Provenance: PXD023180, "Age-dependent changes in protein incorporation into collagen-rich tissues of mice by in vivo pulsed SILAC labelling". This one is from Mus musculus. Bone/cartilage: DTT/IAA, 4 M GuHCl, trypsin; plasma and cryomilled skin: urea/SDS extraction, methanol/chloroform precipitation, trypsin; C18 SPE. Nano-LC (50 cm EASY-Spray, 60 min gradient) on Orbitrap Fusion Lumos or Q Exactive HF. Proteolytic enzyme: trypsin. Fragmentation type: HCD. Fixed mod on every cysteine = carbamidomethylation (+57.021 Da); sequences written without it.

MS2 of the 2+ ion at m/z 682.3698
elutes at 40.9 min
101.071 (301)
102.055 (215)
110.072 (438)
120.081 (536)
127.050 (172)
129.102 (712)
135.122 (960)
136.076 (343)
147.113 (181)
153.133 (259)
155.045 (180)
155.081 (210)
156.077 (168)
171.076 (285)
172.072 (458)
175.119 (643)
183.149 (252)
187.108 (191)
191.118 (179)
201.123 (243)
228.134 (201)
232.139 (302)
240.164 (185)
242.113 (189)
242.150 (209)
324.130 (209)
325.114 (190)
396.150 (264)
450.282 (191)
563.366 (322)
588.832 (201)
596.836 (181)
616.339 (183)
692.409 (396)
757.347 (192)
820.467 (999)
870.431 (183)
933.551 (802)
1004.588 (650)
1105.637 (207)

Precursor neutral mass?
With 1.00728 as the proton mass, (m/z − 1.00728) × 2 = 1362.725 Da.

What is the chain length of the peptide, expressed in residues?
The peptide has 12 residues.

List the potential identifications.
GNSTAIQELFKR
Reliability: 99%

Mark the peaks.
175.119 -> y(1); 450.282 -> y(3); 563.366 -> y(4); 692.409 -> y(5); 820.467 -> y(6); 933.551 -> y(7); 1004.588 -> y(8); 1105.637 -> y(9); 596.836 -> y(10)++; 172.072 -> b(2); 155.045 -> b(2)-NH3; 242.150 -> internal IQ; 101.071 -> imm(Q); 102.055 -> imm(E); 120.081 -> imm(F)

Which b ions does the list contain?
b2.

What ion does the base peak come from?
Identity of m/z 820.467: y(6) - the last 6 residues (QELFKR), charge 1+.